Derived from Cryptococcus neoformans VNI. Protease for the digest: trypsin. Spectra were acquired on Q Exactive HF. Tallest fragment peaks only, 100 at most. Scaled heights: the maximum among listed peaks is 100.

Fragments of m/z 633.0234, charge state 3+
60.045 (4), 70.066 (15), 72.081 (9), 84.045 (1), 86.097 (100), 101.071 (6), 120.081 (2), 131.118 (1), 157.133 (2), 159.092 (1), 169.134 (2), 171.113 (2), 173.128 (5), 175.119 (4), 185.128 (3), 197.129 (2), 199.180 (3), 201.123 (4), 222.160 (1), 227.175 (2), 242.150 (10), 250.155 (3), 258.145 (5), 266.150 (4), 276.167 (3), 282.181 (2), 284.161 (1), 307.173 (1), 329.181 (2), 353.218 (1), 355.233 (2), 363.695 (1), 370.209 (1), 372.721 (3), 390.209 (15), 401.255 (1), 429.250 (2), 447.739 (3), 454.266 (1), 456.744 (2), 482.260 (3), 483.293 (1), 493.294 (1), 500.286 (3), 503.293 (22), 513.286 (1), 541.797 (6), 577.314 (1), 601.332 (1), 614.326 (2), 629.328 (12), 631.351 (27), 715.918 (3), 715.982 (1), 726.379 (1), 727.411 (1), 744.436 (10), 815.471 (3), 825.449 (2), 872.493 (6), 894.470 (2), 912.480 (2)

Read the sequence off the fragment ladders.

Precursor m/z = 633.0234, charge = 3+, neutral mass = 1896.048 Da.

We read the y series from the C-terminus, starting from water plus a proton (19.018):
y1 175.119: +156.101 = R
y2 276.167: +101.048 = T
y3 390.209: +114.042 = N
y4 503.293: +113.084 = L/I
y5 631.351: +128.058 = Q
y6 744.436: +113.085 = L/I
y7 815.471: +71.035 = A
y8 872.493: +57.022 = G
Gap between the last y ion and the whole peptide (MH+): 1024.56 = an unassigned stretch

b ladder, read from the N-terminal end, beginning with a proton (1.007):
b(n) 429.250: +428.243 = an unassigned stretch
b(n) 500.286: +71.036 = A
b(n) 629.328: +129.042 = E
b(n) 726.379: +97.051 = P
b(n) 825.449: +99.070 = V
b(n) 912.480: +87.031 = S

b 912.480 plus y 872.493 differs from the neutral mass plus two protons by 113.09 = L/I

Result: {428.243}AEPVSLGALQLNTR, incomplete where a mass is shown. I and L are not distinguished.

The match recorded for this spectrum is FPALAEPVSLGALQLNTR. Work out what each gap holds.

428.243: FPAL, 428.242 by calculation
Calculated mass 1896.047 Da; observed 1896.048 Da.

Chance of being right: 99%
Fragment assignments: 175.119 -> y1 | 276.167 -> y2 | 390.209 -> y3 | 503.293 -> y4 | 631.351 -> y5 | 744.436 -> y6 | 372.721 -> y6^2+ | 815.471 -> y7 | 872.493 -> y8 | 493.294 -> y9^2+ | 429.250 -> b4 | 500.286 -> b5 | 629.328 -> b6 | 726.379 -> b7 | 825.449 -> b8 | 912.480 -> b9 | 614.326 -> y5-NH3 | 307.173 -> y5-H2O^2+ | 727.411 -> y6-NH3 | 894.470 -> b9-H2O | 401.255 -> a4 | 601.332 -> a6 | 157.133 -> internal AL-CO | 169.134 -> internal PV-CO | 171.113 -> internal LG | 173.128 -> internal SL-CO | 185.128 -> internal AL | 197.129 -> internal PV | 201.123 -> internal SL | 242.150 -> internal LQ | 258.145 -> internal SLG | 266.150 -> internal PVS-H2O | 282.181 -> internal PAL | 284.161 -> internal PVS | 329.181 -> internal LNT | 353.218 -> internal PALA | 355.233 -> internal LQL | 370.209 -> internal GALQ | 454.266 -> internal PVSLG | 482.260 -> internal PALAE | 60.045 -> Imm-S | 70.066 -> Imm-P | 72.081 -> Imm-V | 84.045 -> Imm-E-H2O | 86.097 -> Imm-L/I | 101.071 -> Imm-Q | 120.081 -> Imm-F